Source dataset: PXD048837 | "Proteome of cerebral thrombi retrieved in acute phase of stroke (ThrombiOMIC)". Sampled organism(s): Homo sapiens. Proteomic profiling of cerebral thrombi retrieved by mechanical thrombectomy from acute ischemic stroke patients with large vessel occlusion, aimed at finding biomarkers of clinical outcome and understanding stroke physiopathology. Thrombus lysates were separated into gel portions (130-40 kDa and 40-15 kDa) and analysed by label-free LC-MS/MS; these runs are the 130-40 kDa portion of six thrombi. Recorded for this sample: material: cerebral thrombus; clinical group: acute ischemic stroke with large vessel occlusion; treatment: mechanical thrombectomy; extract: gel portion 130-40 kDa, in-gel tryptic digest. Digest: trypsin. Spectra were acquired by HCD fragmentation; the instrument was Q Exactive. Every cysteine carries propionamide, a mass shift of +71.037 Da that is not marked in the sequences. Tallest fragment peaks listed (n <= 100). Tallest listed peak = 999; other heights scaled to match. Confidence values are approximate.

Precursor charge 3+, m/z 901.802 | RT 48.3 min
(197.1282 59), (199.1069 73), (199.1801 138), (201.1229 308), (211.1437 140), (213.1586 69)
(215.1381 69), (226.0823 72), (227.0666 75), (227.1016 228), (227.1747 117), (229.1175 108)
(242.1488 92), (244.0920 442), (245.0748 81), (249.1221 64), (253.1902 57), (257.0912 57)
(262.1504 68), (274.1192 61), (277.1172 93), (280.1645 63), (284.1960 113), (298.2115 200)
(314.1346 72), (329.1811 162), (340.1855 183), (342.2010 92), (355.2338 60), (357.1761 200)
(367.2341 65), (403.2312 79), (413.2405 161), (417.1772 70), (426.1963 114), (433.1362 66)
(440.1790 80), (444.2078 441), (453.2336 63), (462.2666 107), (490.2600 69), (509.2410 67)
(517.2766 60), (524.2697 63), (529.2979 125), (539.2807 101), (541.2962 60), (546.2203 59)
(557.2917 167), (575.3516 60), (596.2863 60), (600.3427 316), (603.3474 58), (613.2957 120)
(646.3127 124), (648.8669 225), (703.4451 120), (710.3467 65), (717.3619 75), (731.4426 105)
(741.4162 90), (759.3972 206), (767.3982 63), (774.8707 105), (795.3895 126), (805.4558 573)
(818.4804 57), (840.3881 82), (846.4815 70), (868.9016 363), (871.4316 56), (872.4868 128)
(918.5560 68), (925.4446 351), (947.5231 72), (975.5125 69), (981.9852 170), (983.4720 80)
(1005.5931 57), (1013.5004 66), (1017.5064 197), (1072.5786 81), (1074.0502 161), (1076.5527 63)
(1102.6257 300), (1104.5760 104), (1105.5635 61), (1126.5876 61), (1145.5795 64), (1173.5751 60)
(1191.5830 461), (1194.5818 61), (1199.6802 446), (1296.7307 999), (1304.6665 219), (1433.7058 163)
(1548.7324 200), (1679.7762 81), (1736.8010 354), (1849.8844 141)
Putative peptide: SLQDIIAILGMDELS(fo)EEDKLTVSR (very likely)
Monoisotopic mass: 2702.3684 Da; Share of listed intensity explained: 43%; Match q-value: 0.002; Protein: ATP synthase F(1) complex subunit beta, mitochondrial (ATP5F1B, P06576); Neutral mass: 2702.384 Da; Order taken from the database: S1-L2, E16-D18, T21-V22, S23-R24
Fragment assignments:
b2 201.1229
y2 262.1504
ILG internal 284.1960
IIA internal 298.2115
b3 329.1811
DII internal 342.2010
AILG internal 355.2338
LQD internal 357.1761
DIIA internal 413.2405
LGMD internal 417.1772
b4-18 426.1963
GMDE internal 433.1362
b4 444.2078
y4 462.2666
a5 529.2979
b5-18 539.2807
b5 557.2917
y5 575.3516
y6 703.4451
y12^2+ 717.3619
b7 741.4162
y13^2+ 774.8707
y14^2+ 840.3881
y15^2+ 868.9016
y16^2+ 925.4446
y17^2+ 981.9852
y18^2+ 1017.5064
y19^2+ 1074.0502
y9 1076.5527
y10-18 1173.5751
y10 1191.5830
y11 1304.6665
y12 1433.7058
y13 1548.7324
y14 1679.7762
y15 1736.8010
y16 1849.8844